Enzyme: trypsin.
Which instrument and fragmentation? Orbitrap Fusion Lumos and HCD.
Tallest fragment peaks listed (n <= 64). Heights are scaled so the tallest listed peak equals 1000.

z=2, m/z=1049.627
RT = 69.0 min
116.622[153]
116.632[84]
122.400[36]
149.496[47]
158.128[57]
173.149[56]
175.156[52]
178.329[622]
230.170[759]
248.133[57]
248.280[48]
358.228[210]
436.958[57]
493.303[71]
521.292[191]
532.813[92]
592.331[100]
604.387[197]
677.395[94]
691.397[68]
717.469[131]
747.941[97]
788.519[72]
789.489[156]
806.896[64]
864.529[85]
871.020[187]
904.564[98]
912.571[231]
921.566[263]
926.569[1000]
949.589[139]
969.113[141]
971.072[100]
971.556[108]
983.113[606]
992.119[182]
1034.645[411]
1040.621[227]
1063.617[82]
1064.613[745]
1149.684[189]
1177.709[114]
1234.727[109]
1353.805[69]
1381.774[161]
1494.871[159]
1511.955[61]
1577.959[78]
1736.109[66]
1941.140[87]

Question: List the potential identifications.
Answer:
* [TMT6plex]-QYAK[TMT6plex]DIGFIK[TMT6plex]LD, confident, 99%

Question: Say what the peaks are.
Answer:
604.39 → y3
717.47 → y4
864.53 → y5
921.57 → y6
1034.65 → y7
1149.68 → y8
1577.96 → y10
789.49 → y10^2+
871.02 → y11^2+
358.23 → b1
521.29 → b2
592.33 → b3
949.59 → b4
1064.61 → b5
1177.71 → b6
1234.73 → b7
1381.77 → b8
691.40 → b8^2+
1494.87 → b9
747.94 → b9^2+
926.57 → b10^2+
983.11 → b11^2+
493.30 → a2
1040.62 → precursor-18^2+
230.17 → intact tag

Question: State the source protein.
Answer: Small ribosomal subunit protein uS14 (RPS29, P62273), residues 45 to 56.

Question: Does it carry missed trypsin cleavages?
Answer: Number missed: 2, directly after K4 and K10.